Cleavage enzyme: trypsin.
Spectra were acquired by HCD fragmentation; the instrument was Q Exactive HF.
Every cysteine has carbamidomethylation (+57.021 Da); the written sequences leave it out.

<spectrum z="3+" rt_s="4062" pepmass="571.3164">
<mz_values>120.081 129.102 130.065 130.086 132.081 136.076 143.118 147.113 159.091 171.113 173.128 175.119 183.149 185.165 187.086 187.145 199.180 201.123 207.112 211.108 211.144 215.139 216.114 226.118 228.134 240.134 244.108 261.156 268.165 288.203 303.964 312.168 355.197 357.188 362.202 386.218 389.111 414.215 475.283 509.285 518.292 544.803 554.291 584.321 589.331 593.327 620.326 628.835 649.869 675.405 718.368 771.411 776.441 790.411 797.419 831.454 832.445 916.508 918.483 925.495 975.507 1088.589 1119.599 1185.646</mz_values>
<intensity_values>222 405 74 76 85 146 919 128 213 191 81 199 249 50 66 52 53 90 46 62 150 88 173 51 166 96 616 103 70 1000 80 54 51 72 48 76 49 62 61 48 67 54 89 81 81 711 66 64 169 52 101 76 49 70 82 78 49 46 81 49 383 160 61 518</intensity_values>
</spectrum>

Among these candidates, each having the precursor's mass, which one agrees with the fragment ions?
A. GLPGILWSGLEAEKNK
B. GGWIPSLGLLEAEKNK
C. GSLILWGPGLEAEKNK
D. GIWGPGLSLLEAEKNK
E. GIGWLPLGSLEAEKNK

E: GIGWLPLGSLEAEKNK. A count of matched b and y ions gives 10 for A, 8 for B, 6 for C, 11 for D and 17 for E.

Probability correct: 99%
Fragment matches: y1-H2O+ at 129.10; y1-NH3+ at 130.09; a2+ at 143.12; y1+ at 147.11; immonium W at 159.09; b2+ at 171.11; internal SL-CO at 173.13; internal LP-CO at 183.15; internal SL at 201.12; internal LP at 211.14; internal GW-CO at 216.11; b3+ at 228.13; internal GW at 244.11; y2+ at 261.16; internal PLG at 268.17; internal PLGS at 355.20; a4+ at 386.22; b4+ at 414.22; b5-H2O+ at 509.29; y4+ at 518.29; y10++ at 544.80; y11-H2O++ at 584.32; y5+ at 589.33; y11++ at 593.33; y12++ at 649.87; y6+ at 718.37; y14++ at 771.41; b8-H2O+ at 776.44; y7+ at 831.45; y8+ at 918.48; y9+ at 975.51; y10+ at 1088.59; y11+ at 1185.65